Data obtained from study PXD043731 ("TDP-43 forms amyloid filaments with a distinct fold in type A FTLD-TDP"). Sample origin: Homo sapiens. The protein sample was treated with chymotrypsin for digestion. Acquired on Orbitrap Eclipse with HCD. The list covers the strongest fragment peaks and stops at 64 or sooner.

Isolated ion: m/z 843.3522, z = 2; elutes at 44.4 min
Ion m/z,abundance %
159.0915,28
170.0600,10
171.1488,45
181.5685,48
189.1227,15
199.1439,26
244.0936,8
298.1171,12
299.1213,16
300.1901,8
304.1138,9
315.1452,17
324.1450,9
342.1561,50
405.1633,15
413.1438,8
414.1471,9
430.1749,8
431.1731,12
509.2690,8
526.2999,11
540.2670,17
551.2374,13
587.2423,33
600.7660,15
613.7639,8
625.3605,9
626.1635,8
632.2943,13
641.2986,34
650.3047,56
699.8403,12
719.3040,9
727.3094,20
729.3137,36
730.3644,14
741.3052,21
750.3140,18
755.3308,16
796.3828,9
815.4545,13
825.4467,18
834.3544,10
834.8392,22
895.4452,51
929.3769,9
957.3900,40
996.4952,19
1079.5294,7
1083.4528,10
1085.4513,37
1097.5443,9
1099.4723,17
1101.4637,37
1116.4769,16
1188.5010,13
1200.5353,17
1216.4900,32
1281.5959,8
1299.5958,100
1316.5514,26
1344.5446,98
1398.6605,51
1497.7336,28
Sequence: (ac)-ADSRDPASDQMQHW
Probability: 99%
Modified residues: acetylation on the N-terminus
Chemical formula: C69H100N22O26S
Explained intensity: 34%
From protein: Catalase (CAT, P04040)
Position in protein: 2-15
Precursor neutral mass: 1684.690 Da
Order taken from the database: A1-D5, P6-A7, S8-D9
Fragment assignments: 159.0915 -> immonium W; 324.1450 -> y2-H2O; 342.1561 -> y2; 587.2423 -> b5; 729.3137 -> y5; 741.3052 -> b13^2+; 755.3308 -> b7; 834.3544 -> precursor-H2O^2+; 834.8392 -> precursor-NH3^2+; 957.3900 -> b9; 1085.4513 -> b10; 1099.4723 -> y9; 1188.5010 -> a11; 1216.4900 -> b11; 1316.5514 -> a12; 1344.5446 -> b12